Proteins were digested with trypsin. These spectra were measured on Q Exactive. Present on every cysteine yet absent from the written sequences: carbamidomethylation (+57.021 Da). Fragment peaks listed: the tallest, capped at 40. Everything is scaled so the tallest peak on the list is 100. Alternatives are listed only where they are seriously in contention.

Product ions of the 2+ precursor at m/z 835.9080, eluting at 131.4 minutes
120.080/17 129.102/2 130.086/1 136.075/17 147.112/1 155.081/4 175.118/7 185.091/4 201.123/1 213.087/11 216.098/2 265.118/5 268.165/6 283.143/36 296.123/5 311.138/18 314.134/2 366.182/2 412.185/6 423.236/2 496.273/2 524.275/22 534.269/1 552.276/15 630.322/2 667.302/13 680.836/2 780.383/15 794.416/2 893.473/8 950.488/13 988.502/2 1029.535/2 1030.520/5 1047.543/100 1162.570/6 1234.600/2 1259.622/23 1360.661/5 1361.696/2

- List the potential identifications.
  FYTPDPGLLDEFTR
ID confidence: 99%

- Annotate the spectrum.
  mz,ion
120.080,immonium F
136.075,immonium Y
155.081,int PG
175.118,y1
185.091,int PD-CO
213.087,int PD
265.118,int YT
268.165,int PGL
283.143,a2
296.123,int TPD-H2O
311.138,b2
314.134,int TPD
412.185,b3
423.236,y3
496.273,int PGLLD
524.275,y9²⁺
534.269,y4-H2O
552.276,y4
667.302,y5
680.836,y12²⁺
780.383,y6
893.473,y7
950.488,y8
1029.535,y9-H2O
1030.520,y9-NH3
1047.543,y9
1162.570,y10
1259.622,y11
1360.661,y12